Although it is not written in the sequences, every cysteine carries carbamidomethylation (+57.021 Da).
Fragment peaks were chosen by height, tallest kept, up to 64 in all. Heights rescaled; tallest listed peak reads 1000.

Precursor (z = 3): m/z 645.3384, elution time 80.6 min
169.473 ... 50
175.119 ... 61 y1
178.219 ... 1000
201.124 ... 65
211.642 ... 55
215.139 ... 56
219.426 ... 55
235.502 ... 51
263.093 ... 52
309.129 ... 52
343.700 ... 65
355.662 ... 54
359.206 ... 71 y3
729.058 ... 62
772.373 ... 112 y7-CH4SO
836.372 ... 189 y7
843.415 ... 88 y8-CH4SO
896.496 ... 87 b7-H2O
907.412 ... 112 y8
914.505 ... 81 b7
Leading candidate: IK(+114.04)NPFLSLAACVM(+15.99)PSR
Confidence in the match: 90%
PTMs: a diglycine remnant of ubiquitin on K2 and oxidation on M13; Chemical formula: C84H140N24O24S2; Calculated mass: 1932.9914 Da; Error: +1.0 ppm; Backbone bonds with an ion: 5 of 15; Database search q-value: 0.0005; Residues whose order the peaks leave open: I1-S7, A10-M13, P14-S15

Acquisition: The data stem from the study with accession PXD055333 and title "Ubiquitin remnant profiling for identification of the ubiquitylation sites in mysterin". Organism(s): Homo sapiens. Proteins were proteolysed with trypsin. Note that the data were acquired on Orbitrap Fusion Lumos with HCD fragmentation.